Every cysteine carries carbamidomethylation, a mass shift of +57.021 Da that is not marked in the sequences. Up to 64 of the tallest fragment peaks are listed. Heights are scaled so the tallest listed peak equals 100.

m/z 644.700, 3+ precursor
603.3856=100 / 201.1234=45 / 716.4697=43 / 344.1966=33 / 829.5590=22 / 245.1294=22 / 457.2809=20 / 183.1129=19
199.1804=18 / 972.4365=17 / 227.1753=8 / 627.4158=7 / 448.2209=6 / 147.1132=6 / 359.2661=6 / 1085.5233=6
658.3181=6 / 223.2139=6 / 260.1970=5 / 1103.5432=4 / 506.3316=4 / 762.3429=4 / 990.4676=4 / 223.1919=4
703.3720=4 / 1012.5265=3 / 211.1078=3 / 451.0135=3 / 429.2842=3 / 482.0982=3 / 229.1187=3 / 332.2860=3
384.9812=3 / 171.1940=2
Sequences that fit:
  EVGDKFGAGELILPFVLK (99%)
Elemental formula: C92H146N20O25 | Intensity explained: 86% | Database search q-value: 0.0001 | Organism: Nitrososphaera viennensis | Observed mass: 1931.078 Da
Peak labels:
603.3856=100 "y5+" / 201.1234=45 "a2+" / 716.4697=43 "y6+" / 344.1966=33 "internal-PFV" / 829.5590=22 "y7+" / 245.1294=22 "internal-PF" / 457.2809=20 "internal-LPFV" / 183.1129=19 "none"
199.1804=18 "internal-LI-CO" / 972.4365=17 "b10-H2O+" / 227.1753=8 "internal-LI" / 627.4158=7 "none" / 448.2209=6 "internal-GDKF" / 147.1132=6 "y1+" / 359.2661=6 "y3+" / 1085.5233=6 "b11-H2O+"
658.3181=6 "b6-H2O+" / 223.2139=6 "none" / 260.1970=5 "y2+" / 1103.5432=4 "b11+" / 506.3316=4 "y4+" / 762.3429=4 "none" / 990.4676=4 "b10+" / 223.1919=4 "none"
703.3720=4 "none" / 1012.5265=3 "none" / 211.1078=3 "b2-H2O+" / 451.0135=3 "none" / 429.2842=3 "none" / 482.0982=3 "none" / 229.1187=3 "b2+" / 332.2860=3 "none"
384.9812=3 "none" / 171.1940=2 "none"

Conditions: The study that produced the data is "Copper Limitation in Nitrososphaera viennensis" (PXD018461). The specimen is from Nitrososphaera viennensis EN76. Biomass filtered, bead-beating lysis, TRIzol protein extraction, methanol/acetone wash, in-solution Lys-C/trypsin digestion, desalting; 0.5 µg peptides on EASY-Spray C18, label-free DDA HCD on Q Exactive Plus. The sample: strain: EN76; material: cells; treatment: copper limitation (TETA chelator); time: 13 days; extract: TRIzol protein extract. Protease used: trypsin. The measurements were made on Q Exactive Plus. The software merged each recognised isotope cluster into one peak at charge 1.